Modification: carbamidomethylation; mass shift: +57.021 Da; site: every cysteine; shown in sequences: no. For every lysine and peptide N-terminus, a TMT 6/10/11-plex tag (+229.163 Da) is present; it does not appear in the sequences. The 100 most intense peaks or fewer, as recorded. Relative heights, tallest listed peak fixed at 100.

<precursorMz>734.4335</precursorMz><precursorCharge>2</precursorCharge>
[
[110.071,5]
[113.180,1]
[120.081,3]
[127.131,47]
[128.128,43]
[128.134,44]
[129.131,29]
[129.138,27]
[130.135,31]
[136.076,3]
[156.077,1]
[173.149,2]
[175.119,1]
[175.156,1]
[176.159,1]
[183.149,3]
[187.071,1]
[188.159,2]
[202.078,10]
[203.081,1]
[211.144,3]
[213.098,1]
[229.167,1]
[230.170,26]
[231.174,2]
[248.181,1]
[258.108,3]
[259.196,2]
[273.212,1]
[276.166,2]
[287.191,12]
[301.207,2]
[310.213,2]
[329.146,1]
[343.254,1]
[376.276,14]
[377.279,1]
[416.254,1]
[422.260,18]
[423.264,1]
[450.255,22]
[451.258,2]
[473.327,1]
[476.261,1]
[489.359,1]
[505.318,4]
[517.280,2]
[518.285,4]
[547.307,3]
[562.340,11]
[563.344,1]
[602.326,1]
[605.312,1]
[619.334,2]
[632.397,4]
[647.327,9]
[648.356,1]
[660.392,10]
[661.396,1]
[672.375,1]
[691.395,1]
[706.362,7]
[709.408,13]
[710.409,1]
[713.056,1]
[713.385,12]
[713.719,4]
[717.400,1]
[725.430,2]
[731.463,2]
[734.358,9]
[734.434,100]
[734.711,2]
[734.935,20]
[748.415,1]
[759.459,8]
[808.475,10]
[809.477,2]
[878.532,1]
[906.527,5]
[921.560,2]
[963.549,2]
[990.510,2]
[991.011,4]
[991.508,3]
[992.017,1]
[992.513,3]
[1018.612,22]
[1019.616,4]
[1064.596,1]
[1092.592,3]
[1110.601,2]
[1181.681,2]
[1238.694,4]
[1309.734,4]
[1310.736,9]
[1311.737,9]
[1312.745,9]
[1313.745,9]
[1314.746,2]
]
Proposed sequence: GYPIVFGEK
Conf.: 99%
Elemental formula: C65[13C]8H112N12[15N]2O17; Error: -1.0 ppm; Matched intensity: 78%; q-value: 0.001; Observed mass: 1466.852 Da; Stretches of unproven order: none
Peak assignments: y1 376.28 | y2 505.32 | y3 562.34 | y4 709.41 | y5 808.48 | y6 921.56 | y7 1018.61 | y8 1181.68 | b1 287.19 | b2 450.26 | b3 547.31 | b4 660.39 | b5 759.46 | b6 906.53 | b7 963.55 | b8 1092.59 | y4-H2O 691.40 | a1 259.20 | a2 422.26 | a4 632.40 | a5 731.46 | a6 878.53 | a8 1064.60 | precursor-H2O++ 725.43 | precursor++ 734.43 | internal PI-CO 183.15 | internal GE 187.07 | internal PI 211.14 | internal PIV 310.21 | Imm-F 120.08 | Imm-Y 136.08 | whole tag 230.17 | tag reporter 127.13 | tag reporter 128.13 | tag reporter 128.13 | tag reporter 129.13 | tag reporter 129.14 | tag reporter 130.14 | whole tag M+1 231.17 | y1 M+1 377.28 | a2 M+1 423.26 | b2 M+1 451.26 | y3 M+1 563.34 | b4 M+1 661.40 | y4 M+1 710.41 | precursor++ M+1 734.94 | y5 M+1 809.48 | y7 M+1 1019.62

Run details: organism=Chryseobacterium sp. P567. Conditions of this sample: strain: WX1; material: cells; time: 24 h; medium: doxycycline degradation medium. Peptides were produced with trypsin as the protease. Data were collected with HCD fragmentation on Orbitrap Exploris 480.